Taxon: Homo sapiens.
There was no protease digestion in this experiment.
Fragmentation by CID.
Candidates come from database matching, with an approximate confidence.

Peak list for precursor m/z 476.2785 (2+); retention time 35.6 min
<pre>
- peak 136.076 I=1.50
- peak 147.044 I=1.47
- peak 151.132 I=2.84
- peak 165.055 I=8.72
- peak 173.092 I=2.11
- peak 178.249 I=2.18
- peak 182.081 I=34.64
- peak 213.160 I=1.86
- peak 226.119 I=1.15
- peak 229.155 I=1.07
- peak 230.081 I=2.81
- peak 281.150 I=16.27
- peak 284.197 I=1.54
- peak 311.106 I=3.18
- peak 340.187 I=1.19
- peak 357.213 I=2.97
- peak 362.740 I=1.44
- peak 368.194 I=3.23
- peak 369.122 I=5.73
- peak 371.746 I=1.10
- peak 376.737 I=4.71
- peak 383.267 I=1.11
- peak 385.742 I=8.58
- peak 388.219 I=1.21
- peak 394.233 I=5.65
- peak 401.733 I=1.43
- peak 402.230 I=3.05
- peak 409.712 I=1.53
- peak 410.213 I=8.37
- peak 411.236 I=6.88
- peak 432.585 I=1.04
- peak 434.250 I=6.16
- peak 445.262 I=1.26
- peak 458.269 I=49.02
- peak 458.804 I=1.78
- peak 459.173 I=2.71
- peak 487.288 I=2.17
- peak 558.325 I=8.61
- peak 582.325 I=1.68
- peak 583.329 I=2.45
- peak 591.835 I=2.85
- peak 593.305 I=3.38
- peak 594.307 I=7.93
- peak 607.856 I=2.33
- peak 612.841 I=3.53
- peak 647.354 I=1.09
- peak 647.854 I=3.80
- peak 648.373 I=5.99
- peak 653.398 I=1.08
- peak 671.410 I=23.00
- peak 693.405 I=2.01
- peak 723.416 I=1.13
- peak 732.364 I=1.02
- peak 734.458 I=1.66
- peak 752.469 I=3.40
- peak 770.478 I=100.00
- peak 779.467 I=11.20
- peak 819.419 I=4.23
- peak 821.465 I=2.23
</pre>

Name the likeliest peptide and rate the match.
ATSKVALVY (confident)

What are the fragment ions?
770.478 b8+, 182.081 y1+, 671.410 b7+, 281.150 y2+, 779.467 y7+, 558.325 b6+, 385.742 b8++, 394.233 y3+, 376.737 b8-H2O++, 752.469 b8-H2O+, 487.288 b5+, 173.092 b2+, 213.160 int LV, 284.197 int VAL, 136.076 Imm-Y, 388.219 b4+, 383.267 int VALV, 653.398 b7-H2O+